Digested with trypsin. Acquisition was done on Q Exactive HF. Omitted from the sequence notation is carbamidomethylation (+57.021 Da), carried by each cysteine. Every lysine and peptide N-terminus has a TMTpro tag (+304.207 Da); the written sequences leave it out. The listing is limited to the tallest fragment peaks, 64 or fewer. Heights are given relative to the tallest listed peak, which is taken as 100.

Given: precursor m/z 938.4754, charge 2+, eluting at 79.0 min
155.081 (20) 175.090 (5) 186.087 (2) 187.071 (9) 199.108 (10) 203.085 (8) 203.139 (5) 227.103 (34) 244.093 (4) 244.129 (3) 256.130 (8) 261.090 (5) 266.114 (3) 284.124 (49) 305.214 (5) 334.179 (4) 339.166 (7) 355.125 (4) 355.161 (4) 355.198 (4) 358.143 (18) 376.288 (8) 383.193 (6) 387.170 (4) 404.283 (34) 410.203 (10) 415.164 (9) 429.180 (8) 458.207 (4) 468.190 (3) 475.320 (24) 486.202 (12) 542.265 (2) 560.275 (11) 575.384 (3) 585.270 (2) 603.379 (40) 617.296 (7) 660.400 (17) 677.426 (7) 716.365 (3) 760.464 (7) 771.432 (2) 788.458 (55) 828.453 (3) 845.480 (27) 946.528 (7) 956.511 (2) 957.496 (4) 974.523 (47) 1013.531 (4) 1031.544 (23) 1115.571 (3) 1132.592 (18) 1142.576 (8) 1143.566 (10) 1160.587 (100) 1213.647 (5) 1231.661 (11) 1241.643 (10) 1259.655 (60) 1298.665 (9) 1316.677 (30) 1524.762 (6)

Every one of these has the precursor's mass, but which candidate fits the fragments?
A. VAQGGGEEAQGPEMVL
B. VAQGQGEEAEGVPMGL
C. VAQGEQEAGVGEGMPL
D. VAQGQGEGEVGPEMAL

The answer is D.

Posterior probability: 0.99
Identified fragments: 1160.587: b9+ | 1259.655: b10+ | 788.458: b5+ | 284.124: internal-GPE | 974.523: b7+ | 603.379: b3+ | 227.103: internal-PE | 404.283: b1+ | 1316.677: b11+ | 845.480: b6+ | 475.320: b2+ | 1031.544: b8+ | 155.081: internal-GP | 358.143: internal-PEM | 1132.592: a9+ | 660.400: b4+ | 1231.661: a10+ | 560.275: y5+ | 1241.643: b10-H2O+ | 199.108: internal-PE-CO | 1143.566: b9-NH3+ | 1298.665: b11-H2O+ | 187.071: internal-GE | 415.164: internal-GPEM | 429.180: internal-PEMA | 1142.576: b9-H2O+ | 203.085: internal-MA | 376.288: a1+ | 617.296: y6+ | 760.464: a5+ | 946.528: a7+ | 1524.762: b13-H2O+ | 383.193: internal-EVGP | 175.090: internal-MA-CO | 203.139: y2+ | 261.090: internal-EM | 305.214: intact tag | 334.179: y3+ | 244.093: internal-GEG | 1013.531: b8-H2O+ | 957.496: b7-NH3+ | 575.384: a3+ | 716.365: y7+ | 828.453: b6-NH3+ | 266.114: internal-GPE-H2O | 186.087: internal-QG | 771.432: b5-NH3+ | 542.265: y5-H2O+ | 956.511: b7-H2O+